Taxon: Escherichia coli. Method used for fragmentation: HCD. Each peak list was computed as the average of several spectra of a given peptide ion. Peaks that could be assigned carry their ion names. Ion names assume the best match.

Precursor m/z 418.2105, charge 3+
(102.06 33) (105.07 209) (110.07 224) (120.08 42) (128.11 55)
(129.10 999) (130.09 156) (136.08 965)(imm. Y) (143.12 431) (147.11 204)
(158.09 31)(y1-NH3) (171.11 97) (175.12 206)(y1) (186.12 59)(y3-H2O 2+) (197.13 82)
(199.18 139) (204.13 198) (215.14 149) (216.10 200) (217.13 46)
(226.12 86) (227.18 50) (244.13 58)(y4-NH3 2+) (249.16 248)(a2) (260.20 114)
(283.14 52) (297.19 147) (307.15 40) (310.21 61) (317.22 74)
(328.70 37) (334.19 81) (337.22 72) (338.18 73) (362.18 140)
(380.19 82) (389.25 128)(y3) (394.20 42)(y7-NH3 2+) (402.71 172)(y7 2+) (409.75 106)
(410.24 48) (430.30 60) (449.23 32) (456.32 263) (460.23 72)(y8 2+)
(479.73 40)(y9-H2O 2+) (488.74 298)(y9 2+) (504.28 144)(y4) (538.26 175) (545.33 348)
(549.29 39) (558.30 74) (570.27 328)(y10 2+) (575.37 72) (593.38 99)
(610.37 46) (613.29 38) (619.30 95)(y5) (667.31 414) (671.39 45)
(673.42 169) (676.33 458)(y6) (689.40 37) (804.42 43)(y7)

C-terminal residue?
Arginine, symbol R.

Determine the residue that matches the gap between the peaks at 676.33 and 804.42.
That is a gap of 128.09, so it matches lysine (K) (residue mass 128.09).

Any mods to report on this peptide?
Yes. The peptide carries the following: deamidation on N7.

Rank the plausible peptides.
LYGDKGN(+0.98)DTLR 99%

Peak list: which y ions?
y1, y3, y4, y5, y6, y7, y8, y9 and y10.